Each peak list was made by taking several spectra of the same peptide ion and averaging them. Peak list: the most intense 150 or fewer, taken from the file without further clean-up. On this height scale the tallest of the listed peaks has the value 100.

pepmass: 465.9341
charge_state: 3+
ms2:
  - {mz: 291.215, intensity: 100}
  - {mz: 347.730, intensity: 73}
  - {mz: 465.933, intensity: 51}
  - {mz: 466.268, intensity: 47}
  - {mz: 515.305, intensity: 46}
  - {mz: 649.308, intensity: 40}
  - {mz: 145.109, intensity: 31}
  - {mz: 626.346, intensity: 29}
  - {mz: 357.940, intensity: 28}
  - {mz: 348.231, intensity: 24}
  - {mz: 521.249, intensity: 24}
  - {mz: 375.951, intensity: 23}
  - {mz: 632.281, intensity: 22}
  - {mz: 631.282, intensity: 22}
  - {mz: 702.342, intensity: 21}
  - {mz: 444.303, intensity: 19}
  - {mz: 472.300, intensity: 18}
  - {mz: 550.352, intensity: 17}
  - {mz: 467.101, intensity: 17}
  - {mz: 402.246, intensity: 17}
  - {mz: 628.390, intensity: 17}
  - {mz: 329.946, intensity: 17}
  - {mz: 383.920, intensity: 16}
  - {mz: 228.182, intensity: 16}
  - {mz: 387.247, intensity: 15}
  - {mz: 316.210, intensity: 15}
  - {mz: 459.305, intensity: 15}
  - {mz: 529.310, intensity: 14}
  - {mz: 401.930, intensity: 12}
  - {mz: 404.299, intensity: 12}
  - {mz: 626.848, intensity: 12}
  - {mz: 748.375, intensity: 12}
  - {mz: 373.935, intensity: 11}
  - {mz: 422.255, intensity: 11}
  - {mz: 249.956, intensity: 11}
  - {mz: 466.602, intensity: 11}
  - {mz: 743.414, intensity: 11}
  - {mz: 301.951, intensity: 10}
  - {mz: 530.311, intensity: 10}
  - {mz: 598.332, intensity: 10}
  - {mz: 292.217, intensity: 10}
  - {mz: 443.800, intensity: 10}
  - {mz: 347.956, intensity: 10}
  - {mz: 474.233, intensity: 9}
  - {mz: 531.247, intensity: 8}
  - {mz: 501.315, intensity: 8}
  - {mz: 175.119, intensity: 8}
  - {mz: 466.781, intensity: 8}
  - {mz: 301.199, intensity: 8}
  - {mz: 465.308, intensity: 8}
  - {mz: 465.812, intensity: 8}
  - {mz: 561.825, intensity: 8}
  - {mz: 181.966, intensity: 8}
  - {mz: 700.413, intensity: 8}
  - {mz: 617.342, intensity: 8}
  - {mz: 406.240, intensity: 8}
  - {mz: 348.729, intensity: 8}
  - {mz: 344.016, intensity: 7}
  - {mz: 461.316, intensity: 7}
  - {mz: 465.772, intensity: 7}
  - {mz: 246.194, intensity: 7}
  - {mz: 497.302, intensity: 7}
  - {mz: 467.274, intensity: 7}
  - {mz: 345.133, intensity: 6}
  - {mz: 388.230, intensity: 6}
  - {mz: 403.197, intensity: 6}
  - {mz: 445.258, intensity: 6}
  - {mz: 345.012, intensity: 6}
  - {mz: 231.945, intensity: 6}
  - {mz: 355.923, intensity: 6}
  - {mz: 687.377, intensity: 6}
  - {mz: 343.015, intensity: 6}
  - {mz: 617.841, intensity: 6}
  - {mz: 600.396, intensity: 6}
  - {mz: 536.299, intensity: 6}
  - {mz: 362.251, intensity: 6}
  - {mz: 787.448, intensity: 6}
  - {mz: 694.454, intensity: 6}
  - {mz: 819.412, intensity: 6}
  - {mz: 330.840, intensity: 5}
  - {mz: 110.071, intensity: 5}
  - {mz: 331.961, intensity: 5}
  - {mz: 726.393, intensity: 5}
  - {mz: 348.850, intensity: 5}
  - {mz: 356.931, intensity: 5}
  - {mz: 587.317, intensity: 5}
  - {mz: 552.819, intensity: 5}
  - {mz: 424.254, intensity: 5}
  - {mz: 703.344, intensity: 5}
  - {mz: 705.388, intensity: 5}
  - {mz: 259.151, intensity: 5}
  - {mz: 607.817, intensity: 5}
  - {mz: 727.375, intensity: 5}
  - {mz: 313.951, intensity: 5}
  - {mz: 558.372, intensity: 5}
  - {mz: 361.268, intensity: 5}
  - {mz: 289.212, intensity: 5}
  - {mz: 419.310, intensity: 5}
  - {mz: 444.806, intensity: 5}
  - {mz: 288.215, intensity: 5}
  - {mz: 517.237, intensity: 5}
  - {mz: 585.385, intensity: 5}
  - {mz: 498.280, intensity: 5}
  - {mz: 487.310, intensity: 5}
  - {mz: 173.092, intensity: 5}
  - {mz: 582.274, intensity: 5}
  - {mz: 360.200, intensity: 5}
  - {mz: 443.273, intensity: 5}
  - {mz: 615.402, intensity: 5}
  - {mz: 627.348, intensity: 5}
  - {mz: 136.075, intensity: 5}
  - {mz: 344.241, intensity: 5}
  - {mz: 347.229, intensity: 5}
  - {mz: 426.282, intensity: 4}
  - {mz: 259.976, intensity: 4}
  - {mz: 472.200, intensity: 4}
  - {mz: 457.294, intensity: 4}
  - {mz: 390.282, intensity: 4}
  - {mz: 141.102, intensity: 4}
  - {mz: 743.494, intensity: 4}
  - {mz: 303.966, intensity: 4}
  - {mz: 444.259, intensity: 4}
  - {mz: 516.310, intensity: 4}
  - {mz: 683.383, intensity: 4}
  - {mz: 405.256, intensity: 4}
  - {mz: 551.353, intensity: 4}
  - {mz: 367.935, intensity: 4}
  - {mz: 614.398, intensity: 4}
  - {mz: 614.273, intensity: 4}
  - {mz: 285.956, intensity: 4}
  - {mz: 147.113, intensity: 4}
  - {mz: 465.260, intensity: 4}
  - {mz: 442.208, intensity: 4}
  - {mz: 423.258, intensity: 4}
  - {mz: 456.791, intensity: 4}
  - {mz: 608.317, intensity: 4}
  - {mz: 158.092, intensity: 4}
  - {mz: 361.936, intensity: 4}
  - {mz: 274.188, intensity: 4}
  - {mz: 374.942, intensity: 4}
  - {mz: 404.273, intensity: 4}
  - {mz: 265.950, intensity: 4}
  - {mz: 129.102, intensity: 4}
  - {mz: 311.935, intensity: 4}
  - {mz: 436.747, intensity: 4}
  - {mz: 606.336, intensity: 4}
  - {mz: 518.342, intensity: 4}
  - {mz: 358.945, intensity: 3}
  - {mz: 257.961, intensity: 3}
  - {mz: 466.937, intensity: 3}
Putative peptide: (+144.10)-EEAIDMK(+144.10)K(+144.10) (0.99)
Modifications: an iTRAQ 4-plex tag on the N-terminus, an iTRAQ 4-plex tag on K7 and an iTRAQ 4-plex tag on K8; Calculated mass: 1394.7805 Da; Explained intensity: 28%; Order taken from the database: M6-K7
Peak assignments: 145.109 intact tag, 274.188 y1-NH3, 291.215 y1, 292.217 y1 isotope, 347.730 y3²⁺, 348.231 y3²⁺ isotope, 348.729 y3²⁺ 2nd isotope, 403.197 b2, 465.933 prec³⁺, 466.268 prec³⁺ isotope, 466.602 prec³⁺ 2nd isotope, 466.937 prec³⁺ 3rd isotope, 474.233 b3, 497.302 y6²⁺, 552.819 y7-H2O²⁺, 561.825 y7²⁺, 587.317 b4, 694.454 y3, 702.342 b5, 703.344 b5 isotope

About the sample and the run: Sample: Plasmodium falciparum. The method of fragmentation was HCD.